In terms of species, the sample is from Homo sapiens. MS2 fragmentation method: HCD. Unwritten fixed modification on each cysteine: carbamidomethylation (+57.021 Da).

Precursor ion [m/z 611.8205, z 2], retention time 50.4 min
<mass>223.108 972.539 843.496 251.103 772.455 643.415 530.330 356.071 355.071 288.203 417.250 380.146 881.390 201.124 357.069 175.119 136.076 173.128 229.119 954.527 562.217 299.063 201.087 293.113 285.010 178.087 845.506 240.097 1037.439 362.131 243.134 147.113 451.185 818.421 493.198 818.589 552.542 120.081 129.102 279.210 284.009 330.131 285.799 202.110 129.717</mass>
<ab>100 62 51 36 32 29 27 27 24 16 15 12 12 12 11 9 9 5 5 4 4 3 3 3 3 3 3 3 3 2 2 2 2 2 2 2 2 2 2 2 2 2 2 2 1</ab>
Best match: SYQ(deam)AEIIELR (prob. 99%)
Modified residues: deamidation on Q3; Formula: C54H87N13O19; Precursor mass error: +1.9 ppm; Intensity explained: 75%; Bond coverage: 8 of 9
Peak identities: 136.076 immonium Y; 175.119 y1; 201.087 internal-Q(deam)A; 223.108 a2; 243.134 internal-EI; 251.103 b2; 288.203 y2; 293.113 internal-YQ(deam); 330.131 internal-Q(deam)AE; 380.146 b3; 417.250 y3; 451.185 b4; 530.330 y4; 562.217 b5-H2O; 643.415 y5; 772.455 y6; 843.496 y7; 954.527 y8-H2O; 972.539 y8